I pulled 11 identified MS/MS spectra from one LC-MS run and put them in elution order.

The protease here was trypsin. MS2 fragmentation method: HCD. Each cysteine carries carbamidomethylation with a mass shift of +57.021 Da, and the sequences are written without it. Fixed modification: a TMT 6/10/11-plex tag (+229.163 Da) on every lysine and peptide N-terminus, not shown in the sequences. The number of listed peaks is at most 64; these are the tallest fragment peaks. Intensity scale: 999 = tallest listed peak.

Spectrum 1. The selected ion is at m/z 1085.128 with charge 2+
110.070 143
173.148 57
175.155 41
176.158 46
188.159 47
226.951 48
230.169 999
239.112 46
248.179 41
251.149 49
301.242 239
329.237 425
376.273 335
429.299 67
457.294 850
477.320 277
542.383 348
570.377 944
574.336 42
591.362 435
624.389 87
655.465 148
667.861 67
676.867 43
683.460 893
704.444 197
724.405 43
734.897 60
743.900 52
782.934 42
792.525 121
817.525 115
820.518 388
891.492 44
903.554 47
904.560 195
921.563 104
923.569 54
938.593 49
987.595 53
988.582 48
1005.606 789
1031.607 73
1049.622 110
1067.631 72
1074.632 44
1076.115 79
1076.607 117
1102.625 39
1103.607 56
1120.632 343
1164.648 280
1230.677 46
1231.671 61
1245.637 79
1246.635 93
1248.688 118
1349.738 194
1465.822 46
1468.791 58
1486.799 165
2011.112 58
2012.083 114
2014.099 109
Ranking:
- VQLLHTQN(deam)TSLINTK (prob. 99%)
Mods: deamidation on N8 | Theoretical neutral mass: 2168.2571 Da | Residues the ladder does not order: none
Annotation: 110.070 -> imm H, 230.169 -> cleaved tag, 239.112 -> int. HT, 251.149 -> int. LH, 301.242 -> a1, 329.237 -> b1, 376.273 -> y1, 429.299 -> a2, 457.294 -> b2, 477.320 -> y2, 542.383 -> a3, 570.377 -> b3, 574.336 -> y3-NH3, 591.362 -> y3, 655.465 -> a4, 667.861 -> b10-H2O++, 676.867 -> b10++, 683.460 -> b4, 704.444 -> y4, 724.405 -> b11-H2O++, 734.897 -> y11-H2O++, 743.900 -> y11++, 792.525 -> a5, 817.525 -> y5, 820.518 -> b5, 903.554 -> b6-H2O, 904.560 -> y6, 921.563 -> b6, 987.595 -> y7-H2O, 988.582 -> y7-NH3, 1005.606 -> y7, 1031.607 -> b7-H2O, 1049.622 -> b7, 1076.115 -> precursor-H2O++, 1076.607 -> precursor-NH3++, 1102.625 -> y8-H2O, 1103.607 -> y8-NH3, 1120.632 -> y8, 1164.648 -> b8, 1230.677 -> y9-H2O, 1231.671 -> y9-NH3, 1248.688 -> y9, 1349.738 -> y10, 1465.822 -> b11, 1468.791 -> y11-H2O, 1486.799 -> y11

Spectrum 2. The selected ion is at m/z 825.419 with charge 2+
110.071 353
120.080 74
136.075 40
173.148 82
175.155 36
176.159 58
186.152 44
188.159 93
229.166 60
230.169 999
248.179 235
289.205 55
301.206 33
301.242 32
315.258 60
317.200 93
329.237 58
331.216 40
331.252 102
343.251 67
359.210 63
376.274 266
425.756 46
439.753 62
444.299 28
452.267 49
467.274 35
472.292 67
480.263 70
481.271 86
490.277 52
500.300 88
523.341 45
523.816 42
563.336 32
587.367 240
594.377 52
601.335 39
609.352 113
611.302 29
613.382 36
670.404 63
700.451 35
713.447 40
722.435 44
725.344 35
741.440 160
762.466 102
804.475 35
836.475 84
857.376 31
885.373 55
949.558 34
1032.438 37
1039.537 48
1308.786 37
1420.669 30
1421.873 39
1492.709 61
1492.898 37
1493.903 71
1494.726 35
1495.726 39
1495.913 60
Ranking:
- SYMGGCFLEK (prob. 85%)
Mods: only the fixed ones | Theoretical neutral mass: 1648.8359 Da | Residues the ladder does not order: L8-E9
Annotation: 120.080 -> imm F, 136.075 -> imm Y, 230.169 -> cleaved tag, 289.205 -> a1, 317.200 -> b1, 376.274 -> y1, 452.267 -> a2, 480.263 -> b2, 611.302 -> b3, 725.344 -> b5, 857.376 -> a6, 885.373 -> b6, 1032.438 -> b7, 1039.537 -> y7

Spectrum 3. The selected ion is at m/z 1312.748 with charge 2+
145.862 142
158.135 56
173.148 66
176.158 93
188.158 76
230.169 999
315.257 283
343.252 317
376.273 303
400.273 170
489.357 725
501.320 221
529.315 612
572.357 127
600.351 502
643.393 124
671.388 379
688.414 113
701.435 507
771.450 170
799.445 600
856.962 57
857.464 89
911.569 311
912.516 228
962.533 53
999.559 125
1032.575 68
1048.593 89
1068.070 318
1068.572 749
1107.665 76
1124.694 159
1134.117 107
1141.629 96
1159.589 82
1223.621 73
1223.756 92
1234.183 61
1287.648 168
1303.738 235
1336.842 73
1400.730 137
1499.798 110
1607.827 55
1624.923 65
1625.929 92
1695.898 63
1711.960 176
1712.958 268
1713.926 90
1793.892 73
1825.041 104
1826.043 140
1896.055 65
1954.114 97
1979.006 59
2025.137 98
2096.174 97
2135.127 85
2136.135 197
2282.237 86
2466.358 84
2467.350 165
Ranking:
- LGEAAQLSCQIVGRPLPDIK as its M+1 isotope (prob. 99%)
Mods: only the fixed ones | Theoretical neutral mass: 2622.4933 Da | Residues the ladder does not order: G13-R14, P15-L16, P17-D18
Annotation: 230.169 -> cleaved tag, 315.257 -> a1, 343.252 -> b1, 376.273 -> y1, 400.273 -> b2, 489.357 -> y2, 501.320 -> a3, 529.315 -> b3, 572.357 -> a4, 600.351 -> b4, 643.393 -> a5, 671.388 -> b5, 701.435 -> y4, 771.450 -> a6, 799.445 -> b6, 856.962 -> b14++, 857.464 -> b14++ isotope, 911.569 -> y6, 999.559 -> b8, 1068.070 -> b18++, 1068.572 -> b18++ isotope, 1107.665 -> y8-NH3, 1124.694 -> y8, 1159.589 -> b9, 1223.756 -> y9, 1287.648 -> b10, 1303.738 -> precursor-NH3++, 1336.842 -> y10, 1400.730 -> b11, 1499.798 -> b12, 1624.923 -> y12, 1625.929 -> y12 isotope, 1695.898 -> b14-NH3, 1711.960 -> y13, 1712.958 -> y13 isotope, 1825.041 -> y14, 1826.043 -> y14 isotope, 2135.127 -> b18, 2136.135 -> b18 isotope

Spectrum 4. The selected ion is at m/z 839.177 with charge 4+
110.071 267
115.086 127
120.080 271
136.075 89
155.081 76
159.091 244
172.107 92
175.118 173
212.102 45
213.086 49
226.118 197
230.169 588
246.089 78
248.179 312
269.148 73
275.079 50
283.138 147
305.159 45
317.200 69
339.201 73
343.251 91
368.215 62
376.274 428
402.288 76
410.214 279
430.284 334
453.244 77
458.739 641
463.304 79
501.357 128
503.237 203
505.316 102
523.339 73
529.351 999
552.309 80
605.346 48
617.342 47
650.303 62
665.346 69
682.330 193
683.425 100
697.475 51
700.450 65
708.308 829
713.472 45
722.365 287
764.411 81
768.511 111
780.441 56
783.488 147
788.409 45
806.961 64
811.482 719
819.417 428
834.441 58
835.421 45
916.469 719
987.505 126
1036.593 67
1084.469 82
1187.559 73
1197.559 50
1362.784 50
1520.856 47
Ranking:
- SLVPGQPQLNVCNQAVMNWAPPGCEK as its M+1 isotope (prob. 98%)
Mods: only the fixed ones | Theoretical neutral mass: 3351.6932 Da | Residues the ladder does not order: P4-G5, P7-Q8, L9-V11, C12-W19
Annotation: 155.081 -> int. PG, 159.091 -> imm W, 226.118 -> int. QP, 230.169 -> cleaved tag, 246.089 -> int. MN, 275.079 -> int. CN, 283.138 -> int. PGQ, 317.200 -> b1, 339.201 -> int. PQL, 376.274 -> y1, 402.288 -> a2, 410.214 -> y5++, 430.284 -> b2, 453.244 -> int. PQLN, 458.739 -> y6++, 501.357 -> a3, 505.316 -> y2, 529.351 -> b3, 552.309 -> int. PQLNV, 665.346 -> y3, 683.425 -> b5, 722.365 -> y4, 783.488 -> a6, 811.482 -> b6, 819.417 -> y5, 916.469 -> y6, 987.505 -> y7, 1036.593 -> b8, 1362.784 -> b11

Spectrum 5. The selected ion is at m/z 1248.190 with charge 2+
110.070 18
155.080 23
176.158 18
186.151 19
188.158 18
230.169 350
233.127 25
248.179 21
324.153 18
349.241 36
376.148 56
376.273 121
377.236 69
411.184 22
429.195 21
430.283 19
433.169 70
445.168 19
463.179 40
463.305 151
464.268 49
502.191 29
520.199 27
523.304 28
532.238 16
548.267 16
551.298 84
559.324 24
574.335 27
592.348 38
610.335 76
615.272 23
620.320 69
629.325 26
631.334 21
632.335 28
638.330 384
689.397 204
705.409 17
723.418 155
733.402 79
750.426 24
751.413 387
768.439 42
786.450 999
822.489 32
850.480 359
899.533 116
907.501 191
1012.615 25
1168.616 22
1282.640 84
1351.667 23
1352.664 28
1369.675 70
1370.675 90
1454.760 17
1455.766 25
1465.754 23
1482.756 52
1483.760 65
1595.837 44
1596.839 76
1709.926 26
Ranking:
- FSSSIVGPYDSIILPPESK as its M+1 isotope (prob. 99%)
Mods: only the fixed ones | Theoretical neutral mass: 2493.3772 Da | Residues the ladder does not order: P8-D10
Annotation: 155.080 -> int. GP, 230.169 -> cleaved tag, 324.153 -> int. PPE, 349.241 -> a1, 376.148 -> int. PYD, 376.273 -> y1, 377.236 -> b1, 411.184 -> int. PPES, 433.169 -> int. GPYD, 463.179 -> int. PYDS, 463.305 -> y2, 464.268 -> b2, 523.304 -> a3, 551.298 -> b3, 574.335 -> y3-H2O, 592.348 -> y3, 610.335 -> a4, 620.320 -> b4-H2O, 638.330 -> b4, 689.397 -> y4, 723.418 -> a5, 733.402 -> b5-H2O, 751.413 -> b5, 768.439 -> y5-H2O, 786.450 -> y5, 822.489 -> a6, 850.480 -> b6, 899.533 -> y6, 907.501 -> b7, 1012.615 -> y7, 1282.640 -> b10, 1351.667 -> b11-H2O, 1352.664 -> b11-H2O isotope, 1369.675 -> b11, 1370.675 -> b11 isotope, 1454.760 -> a12, 1455.766 -> a12 isotope, 1482.756 -> b12, 1483.760 -> b12 isotope, 1595.837 -> b13, 1596.839 -> b13 isotope

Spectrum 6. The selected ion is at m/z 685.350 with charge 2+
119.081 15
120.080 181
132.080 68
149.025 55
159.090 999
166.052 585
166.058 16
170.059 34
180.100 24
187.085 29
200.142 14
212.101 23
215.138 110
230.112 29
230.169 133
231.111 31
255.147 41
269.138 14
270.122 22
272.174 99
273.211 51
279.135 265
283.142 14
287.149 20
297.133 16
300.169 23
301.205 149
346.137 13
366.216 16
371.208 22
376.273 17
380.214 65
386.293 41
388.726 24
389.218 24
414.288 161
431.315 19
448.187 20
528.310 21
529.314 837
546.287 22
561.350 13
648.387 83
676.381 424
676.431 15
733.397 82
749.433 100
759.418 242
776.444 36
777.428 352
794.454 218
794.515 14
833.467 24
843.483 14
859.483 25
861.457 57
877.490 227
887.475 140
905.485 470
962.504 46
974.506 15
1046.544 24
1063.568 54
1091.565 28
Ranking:
- ALDFTQWLM(ox) (prob. 99%)
Mods: oxidation on M9 | Theoretical neutral mass: 1368.6951 Da | Residues the ladder does not order: none
Annotation: 120.080 -> imm F, 159.090 -> imm W, 166.052 -> y1, 212.101 -> int. TQ-H2O, 215.138 -> y2-CH4SO, 230.112 -> int. TQ, 230.169 -> cleaved tag, 272.174 -> int. WL-CO, 273.211 -> a1, 279.135 -> y2, 300.169 -> int. WL, 301.205 -> b1, 386.293 -> a2, 414.288 -> b2, 529.314 -> b3, 648.387 -> a4, 676.381 -> b4, 749.433 -> a5, 759.418 -> b5-H2O, 777.428 -> b5, 877.490 -> a6, 887.475 -> b6-H2O, 905.485 -> b6, 1063.568 -> a7, 1091.565 -> b7

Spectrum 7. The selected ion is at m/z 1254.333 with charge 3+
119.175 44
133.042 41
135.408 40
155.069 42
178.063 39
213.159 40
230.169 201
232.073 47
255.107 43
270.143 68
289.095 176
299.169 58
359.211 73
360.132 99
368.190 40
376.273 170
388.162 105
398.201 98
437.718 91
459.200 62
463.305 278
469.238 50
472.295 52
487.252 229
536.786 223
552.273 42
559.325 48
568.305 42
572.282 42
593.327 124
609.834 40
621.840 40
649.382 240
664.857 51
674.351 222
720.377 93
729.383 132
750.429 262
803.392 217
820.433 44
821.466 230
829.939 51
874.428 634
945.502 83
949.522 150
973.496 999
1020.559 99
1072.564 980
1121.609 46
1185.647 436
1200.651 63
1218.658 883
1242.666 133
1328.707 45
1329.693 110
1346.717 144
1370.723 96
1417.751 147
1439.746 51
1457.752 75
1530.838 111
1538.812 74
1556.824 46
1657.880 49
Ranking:
- ELSDEAVVLGQSVTLACQVLAQPTAQATWSK as its M+2 isotope (prob. 99%)
Mods: only the fixed ones | Theoretical neutral mass: 3757.9966 Da | Residues the ladder does not order: L15-V19
Annotation: 133.042 -> imm C(cam), 213.159 -> int. VL, 230.169 -> cleaved tag, 232.073 -> int. AC, 270.143 -> int. PTA, 289.095 -> int. CQ, 299.169 -> int. LGQ, 359.211 -> b1, 360.132 -> int. ACQ, 376.273 -> y1, 388.162 -> int. CQV, 398.201 -> int. AQPT, 459.200 -> int. ACQV, 463.305 -> y2, 469.238 -> int. PTAQA, 472.295 -> b2, 559.325 -> b3, 609.834 -> y9++, 649.382 -> y3, 664.857 -> y10-H2O++, 674.351 -> b4, 750.429 -> y4, 803.392 -> b5, 821.466 -> y5, 874.428 -> b6, 945.502 -> a7, 949.522 -> y6, 973.496 -> b7, 1020.559 -> y7, 1072.564 -> b8, 1121.609 -> y8, 1185.647 -> b9, 1200.651 -> y9-H2O, 1218.658 -> y9, 1242.666 -> b10, 1328.707 -> y10-H2O, 1329.693 -> y10-NH3, 1346.717 -> y10, 1370.723 -> b11, 1417.751 -> y11, 1439.746 -> b12-H2O, 1457.752 -> b12, 1530.838 -> y12, 1538.812 -> b13-H2O, 1556.824 -> b13, 1657.880 -> b14

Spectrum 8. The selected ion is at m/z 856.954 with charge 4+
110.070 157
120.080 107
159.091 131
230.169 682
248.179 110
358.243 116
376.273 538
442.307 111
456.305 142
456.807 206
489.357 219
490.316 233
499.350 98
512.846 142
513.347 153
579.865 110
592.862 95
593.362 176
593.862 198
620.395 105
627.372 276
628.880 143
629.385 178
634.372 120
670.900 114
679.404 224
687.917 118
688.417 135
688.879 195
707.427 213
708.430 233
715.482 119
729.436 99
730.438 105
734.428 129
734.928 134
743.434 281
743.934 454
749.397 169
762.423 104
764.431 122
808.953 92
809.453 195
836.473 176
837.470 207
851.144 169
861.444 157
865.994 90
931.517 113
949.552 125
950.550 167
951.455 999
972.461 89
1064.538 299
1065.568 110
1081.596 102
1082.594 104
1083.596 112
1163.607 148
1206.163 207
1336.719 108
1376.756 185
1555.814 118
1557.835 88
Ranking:
- VSFADSDIVPPASTWVFPTLGIMHHNK (prob. 90%)
Mods: only the fixed ones | Theoretical neutral mass: 3423.8055 Da | Residues the ladder does not order: V1-A4, S6-D7, P10-V16, P18-L20, G21-M23
Annotation: 110.070 -> imm H, 120.080 -> imm F, 159.091 -> imm W, 230.169 -> cleaved tag, 376.273 -> y1, 490.316 -> y2, 627.372 -> y3, 634.372 -> b4, 688.879 -> y10++, 749.397 -> b5, 762.423 -> y11++, 764.431 -> y4, 951.455 -> b7, 1064.538 -> b8, 1065.568 -> y7, 1163.607 -> b9, 1376.756 -> y10

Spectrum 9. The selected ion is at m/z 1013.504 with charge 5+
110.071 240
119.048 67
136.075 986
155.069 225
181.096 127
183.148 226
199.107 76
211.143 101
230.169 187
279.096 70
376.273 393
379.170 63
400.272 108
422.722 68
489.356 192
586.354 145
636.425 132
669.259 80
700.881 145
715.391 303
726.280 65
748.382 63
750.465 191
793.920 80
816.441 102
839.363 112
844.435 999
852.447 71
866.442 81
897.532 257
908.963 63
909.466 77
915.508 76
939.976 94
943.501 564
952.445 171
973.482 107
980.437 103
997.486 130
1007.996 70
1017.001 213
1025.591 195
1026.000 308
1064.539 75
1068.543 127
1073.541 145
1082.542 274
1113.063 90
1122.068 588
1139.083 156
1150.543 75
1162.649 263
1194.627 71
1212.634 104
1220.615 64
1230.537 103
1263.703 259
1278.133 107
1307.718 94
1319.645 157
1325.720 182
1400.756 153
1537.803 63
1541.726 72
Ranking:
- GLWEEVAPTLPDGHFDGILYDTYPLSEETWHTHQFNFIK as its M+2 isotope (prob. 99%)
Mods: only the fixed ones | Theoretical neutral mass: 5060.5067 Da | Residues the ladder does not order: G1-L2, A7-T9, P11-D12, G13-H14, T22-Y23, E28-T29
Annotation: 110.071 -> imm H, 136.075 -> imm Y, 181.096 -> int. PT-H2O, 183.148 -> int. LP-CO, 199.107 -> int. PT, 211.143 -> int. LP, 230.169 -> cleaved tag, 279.096 -> int. YD, 376.273 -> y1, 400.272 -> b2, 489.356 -> y2, 586.354 -> b3, 636.425 -> y3, 669.259 -> int. PDGHFD, 700.881 -> y9++, 715.391 -> b4, 748.382 -> y16+++, 750.465 -> y4, 793.920 -> y10++, 816.441 -> a5, 844.435 -> b5, 866.442 -> b14++, 897.532 -> y5, 908.963 -> y12++, 909.466 -> y12++ isotope, 915.508 -> a6, 939.976 -> b15++, 943.501 -> b6, 973.482 -> y13++, 997.486 -> b16++, 1007.996 -> y14-H2O++, 1017.001 -> y14++, 1025.591 -> y6, 1026.000 -> b17++, 1064.539 -> y15-H2O++, 1073.541 -> y15++, 1082.542 -> b18++, 1113.063 -> y16-H2O++, 1122.068 -> y16++, 1139.083 -> b19++, 1162.649 -> y7, 1194.627 -> b9-H2O, 1212.634 -> b9, 1220.615 -> b20++, 1263.703 -> y8, 1278.133 -> b21++, 1307.718 -> b10-H2O, 1319.645 -> b22-H2O++, 1325.720 -> b10, 1400.756 -> y9, 1537.803 -> b12

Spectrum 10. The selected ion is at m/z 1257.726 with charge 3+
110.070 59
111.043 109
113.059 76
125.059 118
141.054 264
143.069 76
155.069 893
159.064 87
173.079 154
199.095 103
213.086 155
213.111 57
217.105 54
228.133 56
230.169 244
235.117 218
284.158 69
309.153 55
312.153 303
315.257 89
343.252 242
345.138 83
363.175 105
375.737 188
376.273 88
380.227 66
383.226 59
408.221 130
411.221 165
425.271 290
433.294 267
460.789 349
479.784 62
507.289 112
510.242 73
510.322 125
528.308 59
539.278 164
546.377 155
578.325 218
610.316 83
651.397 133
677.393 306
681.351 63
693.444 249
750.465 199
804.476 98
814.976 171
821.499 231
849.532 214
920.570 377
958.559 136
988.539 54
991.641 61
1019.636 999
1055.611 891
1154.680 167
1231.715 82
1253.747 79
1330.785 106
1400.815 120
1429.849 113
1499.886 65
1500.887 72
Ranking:
- LPPNVVAVPDVVQAATGADILVFVVPHQFIGK as its M+2 isotope (prob. 99%)
Mods: only the fixed ones | Theoretical neutral mass: 3768.1748 Da | Residues the ladder does not order: P2-N4, P9-D10, Q13-L21
Annotation: 110.070 -> imm H, 213.086 -> int. PD, 228.133 -> int. VQ, 230.169 -> cleaved tag, 235.117 -> int. PH, 309.153 -> int. PPN, 312.153 -> int. VPD, 315.257 -> a1, 343.252 -> b1, 345.138 -> int. TGAD, 363.175 -> int. PHQ, 376.273 -> y1, 408.221 -> int. PPNV, 411.221 -> int. VPDV, 433.294 -> y2, 479.784 -> y6++, 507.289 -> int. PPNVV, 510.242 -> int. PHQF, 528.308 -> y7++, 539.278 -> int. PDVVQ, 546.377 -> y3, 578.325 -> int. PPNVVA, 610.316 -> int. PDVVQA, 651.397 -> b4, 693.444 -> y4, 750.465 -> b5, 804.476 -> y5-NH3, 821.499 -> y5, 849.532 -> b6, 920.570 -> b7, 958.559 -> y6, 991.641 -> a8, 1019.636 -> b8, 1055.611 -> y7, 1154.680 -> y8, 1231.715 -> b10, 1253.747 -> y9, 1330.785 -> b11, 1400.815 -> y10, 1429.849 -> b12, 1499.886 -> y11, 1500.887 -> y11 isotope

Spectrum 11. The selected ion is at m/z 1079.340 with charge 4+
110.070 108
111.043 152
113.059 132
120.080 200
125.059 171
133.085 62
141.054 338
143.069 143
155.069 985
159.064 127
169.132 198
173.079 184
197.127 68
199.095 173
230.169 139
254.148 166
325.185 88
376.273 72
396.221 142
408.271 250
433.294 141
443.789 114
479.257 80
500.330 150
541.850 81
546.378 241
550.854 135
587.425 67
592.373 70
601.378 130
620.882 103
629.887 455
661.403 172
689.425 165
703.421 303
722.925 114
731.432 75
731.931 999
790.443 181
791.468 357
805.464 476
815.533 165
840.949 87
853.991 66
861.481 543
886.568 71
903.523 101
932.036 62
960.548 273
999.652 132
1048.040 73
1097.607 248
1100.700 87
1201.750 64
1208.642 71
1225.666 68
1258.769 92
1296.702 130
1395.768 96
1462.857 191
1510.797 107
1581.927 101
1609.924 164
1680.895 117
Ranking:
- KLDALTTGFGFPVGAATLADEVGIDVAQHVAEDLGK as its M+1 isotope (prob. 99%)
Mods: only the fixed ones | Theoretical neutral mass: 4312.3563 Da | Residues the ladder does not order: L2-D3, A15-L18, A19-V22, G23-I24
Annotation: 110.070 -> imm H, 120.080 -> imm F, 169.132 -> int. PV-CO, 197.127 -> int. PV, 230.169 -> cleaved tag, 254.148 -> int. PVG, 325.185 -> int. PVGA, 376.273 -> y1, 396.221 -> int. PVGAA, 408.271 -> b3++, 433.294 -> y2, 443.789 -> b4++, 500.330 -> b5++, 541.850 -> b6-H2O++, 546.378 -> y3, 550.854 -> b6++, 587.425 -> b1, 592.373 -> b7-H2O++, 601.378 -> b7++, 620.882 -> b8-H2O++, 629.887 -> b8++, 661.403 -> y4, 703.421 -> b9++, 722.925 -> b10-H2O++, 731.931 -> b10++, 790.443 -> y5, 805.464 -> b11++, 815.533 -> b3, 840.949 -> y14++, 853.991 -> b12++, 861.481 -> y6, 886.568 -> b4, 903.523 -> b13++, 932.036 -> b14++, 960.548 -> y7, 999.652 -> b5, 1048.040 -> y18++, 1097.607 -> y8, 1100.700 -> b6, 1201.750 -> b7, 1208.642 -> y9-NH3, 1225.666 -> y9, 1258.769 -> b8, 1296.702 -> y10, 1395.768 -> y11, 1462.857 -> b10, 1510.797 -> y12, 1581.927 -> a11, 1609.924 -> b11, 1680.895 -> y14